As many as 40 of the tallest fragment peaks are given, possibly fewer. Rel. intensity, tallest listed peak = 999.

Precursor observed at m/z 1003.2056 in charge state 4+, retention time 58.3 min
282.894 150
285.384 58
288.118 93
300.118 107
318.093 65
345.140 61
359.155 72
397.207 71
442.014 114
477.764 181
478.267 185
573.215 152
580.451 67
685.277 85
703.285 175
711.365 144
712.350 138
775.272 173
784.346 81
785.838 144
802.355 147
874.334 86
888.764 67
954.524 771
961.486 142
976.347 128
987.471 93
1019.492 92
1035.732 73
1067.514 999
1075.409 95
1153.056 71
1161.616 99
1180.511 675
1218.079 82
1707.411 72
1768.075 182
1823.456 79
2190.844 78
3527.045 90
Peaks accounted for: 288.118 [b(3)]; 300.118 [internal PSD]; 318.093 [internal DSD]; 345.140 [internal SQE]; 359.155 [b(4)]; 477.764 [y(9)^2+]; 478.267 [y(9)^2+ isotope]; 573.215 [internal PSDSAD]; 685.277 [b(7)-18]; 703.285 [b(7)]; 784.346 [b(8)-18]; 802.355 [b(8)]; 954.524 [y(9)]; 1067.514 [y(20)^2+]; 1218.079 [y(23)^2+]
Plausible peptides:
1. SEAASQEVSNPSDSADSDVPPSPEQENVSDPPSEATKPK, probability 0.60
2. something unlisted, probability 0.40
Measured neutral mass: 4008.793 Da

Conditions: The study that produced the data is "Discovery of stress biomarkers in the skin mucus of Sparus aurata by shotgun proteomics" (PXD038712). The sample was obtained from Sparus aurata. Recorded for this sample: material: skin mucus; treatment: hypoxia. The peptides result from digestion with trypsin. The experiment used Q Exactive as its mass spectrometer.